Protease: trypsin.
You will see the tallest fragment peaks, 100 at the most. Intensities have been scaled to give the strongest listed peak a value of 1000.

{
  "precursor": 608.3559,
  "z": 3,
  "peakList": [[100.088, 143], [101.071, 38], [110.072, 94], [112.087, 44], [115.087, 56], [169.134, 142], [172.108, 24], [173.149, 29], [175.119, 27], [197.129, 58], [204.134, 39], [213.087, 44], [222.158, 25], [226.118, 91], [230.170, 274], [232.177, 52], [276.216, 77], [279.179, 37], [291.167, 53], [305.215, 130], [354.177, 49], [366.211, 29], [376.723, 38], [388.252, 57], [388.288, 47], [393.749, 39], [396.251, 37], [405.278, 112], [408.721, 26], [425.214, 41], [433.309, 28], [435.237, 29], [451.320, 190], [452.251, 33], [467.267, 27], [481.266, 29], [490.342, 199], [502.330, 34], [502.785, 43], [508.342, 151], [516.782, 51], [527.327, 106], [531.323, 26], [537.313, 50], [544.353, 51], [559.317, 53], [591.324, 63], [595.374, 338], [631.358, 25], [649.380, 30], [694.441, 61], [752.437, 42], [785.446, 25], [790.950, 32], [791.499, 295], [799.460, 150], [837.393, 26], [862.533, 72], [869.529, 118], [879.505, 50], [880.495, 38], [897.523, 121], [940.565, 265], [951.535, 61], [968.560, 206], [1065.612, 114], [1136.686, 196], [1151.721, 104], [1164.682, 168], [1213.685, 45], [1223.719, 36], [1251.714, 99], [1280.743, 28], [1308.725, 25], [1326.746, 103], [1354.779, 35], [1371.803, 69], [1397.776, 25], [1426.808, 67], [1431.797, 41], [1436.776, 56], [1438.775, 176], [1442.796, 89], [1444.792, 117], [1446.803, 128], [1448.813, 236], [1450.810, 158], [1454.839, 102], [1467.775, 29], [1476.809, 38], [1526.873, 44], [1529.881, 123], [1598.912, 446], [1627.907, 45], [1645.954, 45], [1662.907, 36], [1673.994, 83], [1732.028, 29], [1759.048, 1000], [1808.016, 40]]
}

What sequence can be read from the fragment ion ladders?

A precursor at m/z 608.3559 with charge 3+ means a neutral mass of 1822.046 Da.

The y series goes from the C-terminus, and its starting value is water plus a proton (19.018):
y1 451.320: +432.302 = K(+304.21)
y2 508.342: +57.022 = G
y3 595.374: +87.032 = S
y4 694.441: +99.067 = V
y5 791.499: +97.058 = P
y6 862.533: +71.034 = A
y(n) 1371.803: +509.270 = unidentified residues
How far from the last y ion to MH+? 451.25 = M(+15.99) with the terminal +304.21

Result: (+304.21)-M(+15.99)<gap 509.270>APVSGK(+304.21), incomplete where a mass is shown.

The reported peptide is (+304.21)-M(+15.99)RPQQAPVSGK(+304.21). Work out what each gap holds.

- RPQQ: calculated 509.271, observed 509.270
Whole peptide: calculated 1822.038 Da, measured 1822.046.

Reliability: 0.99
Peak assignments: y(1) (451.320), y(2) (508.342), y(3) (595.374), y(4) (694.441), y(5) (791.499), y(5)^2+ (396.251), y(6) (862.533), y(10) (1371.803), b(1) (452.251), b(5)^2+ (481.266), b(6)^2+ (516.782), y(1)-H2O (433.309), y(10)-NH3 (1354.779), b(2)-CH4SO (544.353), b(2)-NH3 (591.324), b(4)-NH3^2+ (408.721), b(5)-CH4SO (897.523), b(6)-CH4SO (968.560), b(7)-CH4SO (1065.612), b(8)-CH4SO (1164.682), b(9)-CH4SO (1251.714), imm(Q) (101.071), imm(R-NH3) (112.087), cleaved tag (305.215)